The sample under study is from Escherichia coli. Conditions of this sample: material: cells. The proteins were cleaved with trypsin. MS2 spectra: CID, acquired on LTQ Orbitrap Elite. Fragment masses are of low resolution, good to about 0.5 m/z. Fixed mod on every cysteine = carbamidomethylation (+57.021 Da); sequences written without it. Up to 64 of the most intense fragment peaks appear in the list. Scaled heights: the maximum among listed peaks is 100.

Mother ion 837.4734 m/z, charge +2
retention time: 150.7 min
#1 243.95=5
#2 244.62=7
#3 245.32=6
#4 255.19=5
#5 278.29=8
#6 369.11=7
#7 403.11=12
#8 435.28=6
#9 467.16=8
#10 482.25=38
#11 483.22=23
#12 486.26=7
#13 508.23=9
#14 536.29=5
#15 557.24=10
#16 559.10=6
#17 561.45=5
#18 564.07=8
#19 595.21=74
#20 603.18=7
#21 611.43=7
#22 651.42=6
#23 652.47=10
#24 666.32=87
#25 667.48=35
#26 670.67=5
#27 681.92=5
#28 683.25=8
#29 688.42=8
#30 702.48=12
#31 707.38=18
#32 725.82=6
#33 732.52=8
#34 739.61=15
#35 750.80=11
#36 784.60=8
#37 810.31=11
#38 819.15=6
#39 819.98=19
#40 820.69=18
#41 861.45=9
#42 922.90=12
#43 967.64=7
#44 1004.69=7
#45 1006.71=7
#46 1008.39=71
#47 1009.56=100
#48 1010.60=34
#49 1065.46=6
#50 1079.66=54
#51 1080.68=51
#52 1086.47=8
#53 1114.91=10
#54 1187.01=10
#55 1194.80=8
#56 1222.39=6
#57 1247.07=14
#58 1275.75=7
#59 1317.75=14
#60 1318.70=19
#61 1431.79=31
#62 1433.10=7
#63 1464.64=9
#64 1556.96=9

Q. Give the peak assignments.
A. 1079.66 -> y10, 369.11 -> b3 +[Gln->pyro-Glu]-QCP, 482.25 -> b4 +I, 595.21 -> b5 +L, 666.32 -> b6 +A, 1004.69 -> b9 +PQL, 1317.75 -> b12 +EAL, 652.47 -> y6-H2O, 255.19 -> b2-NH3, 243.95 -> a2, 667.48 -> b6 13C

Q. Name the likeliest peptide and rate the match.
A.
#1 [Gln->pyro-Glu]-QCPILAPQLEALLPK (prob. 99%)

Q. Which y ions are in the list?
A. y10.

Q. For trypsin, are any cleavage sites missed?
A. No, none.

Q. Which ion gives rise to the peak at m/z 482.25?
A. The peak at m/z 482.25 is the ion b4, which here means the first 4 residues (QCPI), charge 1+.

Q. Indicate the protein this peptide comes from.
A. 23S rRNA (uracil(1939)-C(5))-methyltransferase RlmD (rlmD, P55135), residues 161 to 175.